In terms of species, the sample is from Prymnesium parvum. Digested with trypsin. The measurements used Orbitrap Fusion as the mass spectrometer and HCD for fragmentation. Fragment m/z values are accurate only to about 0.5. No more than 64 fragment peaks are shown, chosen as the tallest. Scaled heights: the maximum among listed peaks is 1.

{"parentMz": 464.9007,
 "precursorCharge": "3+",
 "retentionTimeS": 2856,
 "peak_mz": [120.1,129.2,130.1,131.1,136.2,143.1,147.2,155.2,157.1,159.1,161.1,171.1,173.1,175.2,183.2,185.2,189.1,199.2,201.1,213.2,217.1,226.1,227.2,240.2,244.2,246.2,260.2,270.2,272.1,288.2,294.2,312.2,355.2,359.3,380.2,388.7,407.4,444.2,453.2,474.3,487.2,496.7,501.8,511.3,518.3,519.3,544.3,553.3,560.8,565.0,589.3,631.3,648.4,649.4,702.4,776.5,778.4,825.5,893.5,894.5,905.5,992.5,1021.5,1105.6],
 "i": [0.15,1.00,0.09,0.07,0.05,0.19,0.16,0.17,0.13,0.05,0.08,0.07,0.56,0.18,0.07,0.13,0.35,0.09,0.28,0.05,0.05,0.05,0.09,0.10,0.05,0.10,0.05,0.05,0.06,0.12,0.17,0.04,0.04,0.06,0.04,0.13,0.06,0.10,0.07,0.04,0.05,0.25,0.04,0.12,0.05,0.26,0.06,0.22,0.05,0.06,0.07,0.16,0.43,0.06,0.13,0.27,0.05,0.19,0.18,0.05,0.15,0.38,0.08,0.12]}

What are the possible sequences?
MGVLSEKEC(cam)IAR
ID confidence: 0.99

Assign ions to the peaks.
175.2 = y1 +R | 246.2 = y2 +A | 359.3 = y3 +I | 519.3 = y4 +C(cam) | 648.4 = y5 +E | 776.5 = y6 +K | 388.7 = y6^2+ | 905.5 = y7 +E | 453.2 = y7^2+ | 992.5 = y8 +S | 496.7 = y8^2+ | 1105.6 = y9 +L | 553.3 = y9^2+ | 189.1 = b2 +MG | 288.2 = b3 +V | 201.1 = b4^2+ +L | 157.1 = y1-H2O | 171.1 = b2-H2O | 270.2 = b3-H2O | 161.1 = a2 | 631.3 = y5-NH3 or y11^2+ | 649.4 = y5 13C